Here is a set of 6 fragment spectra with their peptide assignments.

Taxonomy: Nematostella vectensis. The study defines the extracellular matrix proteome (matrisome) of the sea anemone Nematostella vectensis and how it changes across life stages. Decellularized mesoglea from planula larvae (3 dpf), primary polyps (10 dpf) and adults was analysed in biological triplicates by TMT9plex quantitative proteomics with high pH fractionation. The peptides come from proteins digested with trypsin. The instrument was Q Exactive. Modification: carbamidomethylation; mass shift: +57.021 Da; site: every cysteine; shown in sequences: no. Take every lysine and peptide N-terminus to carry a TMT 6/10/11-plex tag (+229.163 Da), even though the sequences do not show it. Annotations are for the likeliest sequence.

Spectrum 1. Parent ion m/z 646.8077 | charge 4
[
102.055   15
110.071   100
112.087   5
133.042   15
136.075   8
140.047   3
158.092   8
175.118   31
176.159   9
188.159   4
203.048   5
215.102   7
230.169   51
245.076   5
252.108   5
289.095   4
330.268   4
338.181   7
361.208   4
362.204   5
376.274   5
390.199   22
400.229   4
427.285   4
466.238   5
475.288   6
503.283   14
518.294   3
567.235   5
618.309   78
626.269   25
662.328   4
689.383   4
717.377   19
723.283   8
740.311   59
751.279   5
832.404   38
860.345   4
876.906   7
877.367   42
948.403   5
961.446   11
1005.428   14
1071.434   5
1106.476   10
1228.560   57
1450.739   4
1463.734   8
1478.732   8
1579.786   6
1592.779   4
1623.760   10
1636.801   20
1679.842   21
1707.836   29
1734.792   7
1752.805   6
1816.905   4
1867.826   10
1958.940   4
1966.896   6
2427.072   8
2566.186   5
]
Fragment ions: 175.118 (y1 +R) | 338.181 (y2 +Y) | 466.238 (y3 +Q) | 626.269 (y4 +C) | 740.311 (y5 +N) | 877.367 (y6 +H) | 948.403 (y7 +A) | 1005.428 (y8 +G) | 1106.476 (y9 +T) | 1463.734 (y10 +K) | 1623.760 (y11 +C) | 1752.805 (y12 +E) | 876.906 (y12 2+) | 1867.826 (y13 +D) | 1966.896 (y14 +V) | 390.199 (b1 +C) | 503.283 (b2 +L) | 618.309 (b3 +D) | 717.377 (b4 +V) | 832.404 (b5 +D) | 961.446 (b6 +E) | 1478.732 (b8 +CK) | 1579.786 (b9 +T) | 1636.801 (b10 +G) | 1707.836 (b11 +A) | 1958.940 (b13 +HN) | 158.092 (y1-NH3) | 723.283 (y5-NH3) | 860.345 (y6-NH3) | 1734.792 (y12-H2O) | 362.204 (a1) | 475.288 (a2) | 689.383 (a4) | 1450.739 (a8) | 1679.842 (a11) | 215.102 (int DV) | 245.076 (int DE) | 252.108 (int HN) | 289.095 (int CQ) | 518.294 (int CK) | 102.055 (imm E) | 110.071 (imm H) | 112.087 (imm R-NH3) | 133.042 (imm C(cam)) | 136.075 (imm Y) | 230.169 (intact tag)
Matches:
#1 CLDVDECKTGAHNCQYR, 0.99
Chemical formula: C100[13C]8H172N30[15N]2O35S3; Intensity explained: 85%; Protein: Uncharacterized protein (NEMVEDRAFT_v1g212, A7SBZ1)

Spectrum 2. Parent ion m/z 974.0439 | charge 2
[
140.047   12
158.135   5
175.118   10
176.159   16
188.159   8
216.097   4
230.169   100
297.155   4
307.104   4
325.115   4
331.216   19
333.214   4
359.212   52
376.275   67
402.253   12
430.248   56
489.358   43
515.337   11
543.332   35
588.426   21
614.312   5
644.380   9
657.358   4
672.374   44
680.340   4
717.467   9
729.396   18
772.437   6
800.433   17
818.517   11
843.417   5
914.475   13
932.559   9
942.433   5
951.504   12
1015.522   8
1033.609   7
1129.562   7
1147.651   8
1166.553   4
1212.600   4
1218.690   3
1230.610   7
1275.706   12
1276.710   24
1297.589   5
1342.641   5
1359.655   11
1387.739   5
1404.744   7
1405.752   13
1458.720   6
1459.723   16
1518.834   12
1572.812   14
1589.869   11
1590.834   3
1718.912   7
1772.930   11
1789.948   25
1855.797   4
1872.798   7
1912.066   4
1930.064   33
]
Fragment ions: 376.275 (y1 +K) | 489.358 (y2 +L) | 588.426 (y3 +V) | 717.467 (y4 +E) | 818.517 (y5 +T) | 932.559 (y6 +N) | 1033.609 (y7 +T) | 1147.651 (y8 +N) | 1218.690 (y9 +A) | 1275.706 (y10 +G) | 1404.744 (y11 +E) | 359.212 (b1 +E) | 430.248 (b2 +A) | 543.332 (b3 +L) | 672.374 (b4 +E) | 729.396 (b5 +G) | 800.433 (b6 +A) | 914.475 (b7 +N) | 1015.522 (b8 +T) | 1129.562 (b9 +N) | 1230.610 (b10 +T) | 1359.655 (b11 +E) | 1458.720 (b12 +V) | 1212.600 (b10-H2O) | 331.216 (a1) | 402.253 (a2) | 515.337 (a3) | 644.380 (a4) | 772.437 (a6) | 216.097 (int NT) | 230.169 (intact tag)
Matches:
#1 EALEGANTNTEVLK, 0.99
Chemical formula: C78[13C]8H145N19[15N]2O29; Intensity explained: 68%; Protein: Charged multivesicular body protein 4b (NEMVEDRAFT_v1g239385, A7RMK0)

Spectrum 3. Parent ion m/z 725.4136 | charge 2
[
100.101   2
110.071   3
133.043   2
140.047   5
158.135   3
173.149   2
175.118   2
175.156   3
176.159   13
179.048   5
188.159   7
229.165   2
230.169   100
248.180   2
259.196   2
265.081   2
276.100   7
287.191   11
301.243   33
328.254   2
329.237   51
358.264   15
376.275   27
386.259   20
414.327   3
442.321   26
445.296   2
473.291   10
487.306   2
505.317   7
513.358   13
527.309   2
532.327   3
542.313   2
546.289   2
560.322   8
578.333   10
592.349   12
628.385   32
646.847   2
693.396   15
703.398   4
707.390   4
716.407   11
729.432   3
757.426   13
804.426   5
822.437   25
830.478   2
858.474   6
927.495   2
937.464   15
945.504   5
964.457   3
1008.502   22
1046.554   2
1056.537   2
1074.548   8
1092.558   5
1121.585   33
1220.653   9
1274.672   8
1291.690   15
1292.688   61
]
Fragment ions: 376.275 (y1 +K) | 505.317 (y2 +E) | 592.349 (y3 +S) | 693.396 (y4 +T) | 822.437 (y5 +E) | 937.464 (y6 +D) | 1008.502 (y7 +A) | 1121.585 (y8 +L) | 329.237 (b1 +V) | 442.321 (b2 +L) | 513.358 (b3 +A) | 628.385 (b4 +D) | 757.426 (b5 +E) | 858.474 (b6 +T) | 945.504 (b7 +S) | 1074.548 (b8 +E) | 358.264 (y1-H2O) | 487.306 (y2-H2O) | 804.426 (y5-H2O) | 927.495 (b7-H2O) | 1056.537 (b8-H2O) | 301.243 (a1) | 414.327 (a2) | 729.432 (a5) | 830.478 (a6) | 1046.554 (a8) | 716.407 (precursor-H2O 2+) | 230.169 (intact tag)
Matches:
#1 VLADETSEK, 0.99
Chemical formula: C57[13C]8H110N12[15N]2O22; Intensity explained: 67%; Protein: Acetyltransferase component of pyruvate dehydrogenase complex (NEMVEDRAFT_v1g227398, A7SQK2)

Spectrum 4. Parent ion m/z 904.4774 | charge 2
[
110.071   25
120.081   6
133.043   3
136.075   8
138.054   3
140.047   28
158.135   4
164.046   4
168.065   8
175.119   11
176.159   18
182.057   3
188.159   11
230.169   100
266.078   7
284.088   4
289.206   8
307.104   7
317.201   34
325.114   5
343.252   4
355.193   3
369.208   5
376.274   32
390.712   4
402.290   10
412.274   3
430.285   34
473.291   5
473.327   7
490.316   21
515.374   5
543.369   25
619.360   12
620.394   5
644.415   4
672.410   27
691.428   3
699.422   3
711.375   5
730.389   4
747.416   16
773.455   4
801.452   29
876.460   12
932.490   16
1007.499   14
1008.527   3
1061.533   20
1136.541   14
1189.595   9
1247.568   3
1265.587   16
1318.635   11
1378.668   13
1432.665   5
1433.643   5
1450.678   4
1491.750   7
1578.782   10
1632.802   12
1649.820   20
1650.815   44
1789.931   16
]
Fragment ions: 376.274 (y1 +K) | 490.316 (y2 +N) | 619.360 (y3 +E) | 747.416 (y4 +Q) | 876.460 (y5 +E) | 1007.499 (y6 +M) | 1136.541 (y7 +E) | 1265.587 (y8 +E) | 1378.668 (y9 +L) | 1491.750 (y10 +L) | 317.201 (b1 +S) | 430.285 (b2 +L) | 543.369 (b3 +L) | 672.410 (b4 +E) | 801.452 (b5 +E) | 932.490 (b6 +M) | 1061.533 (b7 +E) | 1189.595 (b8 +Q) | 1318.635 (b9 +E) | 1432.665 (b10 +N) | 473.291 (y2-NH3) | 730.389 (y4-NH3) | 1247.568 (y8-H2O) | 412.274 (b2-H2O) | 289.206 (a1) | 402.290 (a2) | 515.374 (a3) | 644.415 (a4) | 773.455 (a5) | 230.169 (intact tag)
Matches:
#1 SLLEEMEQENK, 0.99
Chemical formula: C71[13C]8H132N16[15N]2O27S; Intensity explained: 63%; Protein: Intraflagellar transport protein 74 homolog (NEMVEDRAFT_v1g235861, A7SRQ9)

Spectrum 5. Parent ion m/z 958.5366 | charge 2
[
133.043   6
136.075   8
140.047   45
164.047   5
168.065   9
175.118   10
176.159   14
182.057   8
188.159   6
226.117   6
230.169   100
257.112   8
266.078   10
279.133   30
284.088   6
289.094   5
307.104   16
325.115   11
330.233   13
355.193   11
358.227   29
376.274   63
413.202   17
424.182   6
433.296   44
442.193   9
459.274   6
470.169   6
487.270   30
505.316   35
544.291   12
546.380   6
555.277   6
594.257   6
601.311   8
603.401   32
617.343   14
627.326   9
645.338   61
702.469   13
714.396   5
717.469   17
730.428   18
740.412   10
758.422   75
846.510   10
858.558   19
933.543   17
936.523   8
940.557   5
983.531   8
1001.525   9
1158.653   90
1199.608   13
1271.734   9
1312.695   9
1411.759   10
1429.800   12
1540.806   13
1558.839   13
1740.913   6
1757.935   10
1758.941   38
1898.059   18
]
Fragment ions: 376.274 (y1 +K) | 505.316 (y2 +E) | 717.469 (y4 +IV) | 846.510 (y5 +E) | 933.543 (y6 +S) | 1158.653 (y8 +PQ) | 1271.734 (y9 +L) | 1429.800 (y11 +GT) | 1558.839 (y12 +E) | 358.227 (b1 +Q) | 487.270 (b2 +E) | 544.291 (b3 +G) | 645.338 (b4 +T) | 758.422 (b5 +L) | 983.531 (b7 +PQ) | 1199.608 (b9 +SE) | 1312.695 (b10 +I) | 1411.759 (b11 +V) | 1540.806 (b12 +E) | 627.326 (b4-H2O) | 740.412 (b5-H2O) | 330.233 (a1) | 459.274 (a2) | 617.343 (a4) | 730.428 (a5) | 226.117 (int PQ) | 442.193 (int PQSE) | 555.277 (int PQSEI) | 230.169 (intact tag)
Matches:
#1 QEGTLPQSEIVEK, 0.99
Chemical formula: C78[13C]8H144N18[15N]2O28; Intensity explained: 61%; Protein: Phospholipid/glycerol acyltransferase domain-containing protein (NEMVEDRAFT_v1g238471, A7RI88)

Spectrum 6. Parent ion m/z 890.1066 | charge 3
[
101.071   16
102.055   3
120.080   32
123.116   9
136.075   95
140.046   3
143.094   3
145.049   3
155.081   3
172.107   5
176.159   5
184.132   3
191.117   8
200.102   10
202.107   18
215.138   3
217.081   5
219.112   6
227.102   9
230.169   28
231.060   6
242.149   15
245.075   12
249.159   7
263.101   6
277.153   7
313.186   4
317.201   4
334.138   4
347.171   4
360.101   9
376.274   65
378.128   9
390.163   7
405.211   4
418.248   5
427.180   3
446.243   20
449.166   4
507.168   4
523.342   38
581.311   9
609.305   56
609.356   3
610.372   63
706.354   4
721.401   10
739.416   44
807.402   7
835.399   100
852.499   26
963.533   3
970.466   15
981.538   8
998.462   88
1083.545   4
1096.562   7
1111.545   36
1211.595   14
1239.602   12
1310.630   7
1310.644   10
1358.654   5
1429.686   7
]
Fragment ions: 376.274 (y1 +K) | 523.342 (y2 +F) | 610.372 (y3 +S) | 739.416 (y4 +E) | 852.499 (y5 +L) | 981.538 (y6 +E) | 1096.562 (y7 +D) | 1211.595 (y8 +D) | 1358.654 (y9 +F) | 1429.686 (y10 +A) | 317.201 (b1 +S) | 446.243 (b2 +E) | 609.305 (b3 +Y) | 706.354 (b4 +P) | 835.399 (b5 +E) | 998.462 (b6 +Y) | 1111.545 (b7 +I) | 1239.602 (b8 +Q) | 1310.644 (b9 +A) | 721.401 (y4-H2O) | 963.533 (y6-H2O) | 418.248 (a2) | 581.311 (a3) | 807.402 (a5) | 970.466 (a6) | 1083.545 (a7) | 172.107 (int QA-CO) | 191.117 (int AF-CO) | 200.102 (int QA) | 217.081 (int ES) | 219.112 (int AF) | 227.102 (int PE) | 231.060 (int DD) | 242.149 (int IQ) | 245.075 (int DE) | 249.159 (int YI-CO) | 263.101 (int FD) | 277.153 (int YI) | 313.186 (int IQA) | 334.138 (int AFD) | 347.171 (int QAF) | 360.101 (int DDE) | 378.128 (int FDD) | 390.163 (int EYP) | 405.211 (int YIQ) | 449.166 (int AFDD) | 507.168 (int FDDE) | 101.071 (imm Q) | 102.055 (imm E) | 120.080 (imm F) | 136.075 (imm Y) | 230.169 (intact tag)
Matches:
#1 SEYPEYIQAFDDELESFK, 0.99
Chemical formula: C117[13C]8H180N22[15N]2O40; Intensity explained: 94%; Protein: Hsp90 chaperone protein kinase-targeting subunit (NEMVEDRAFT_v1g208718, A7S970)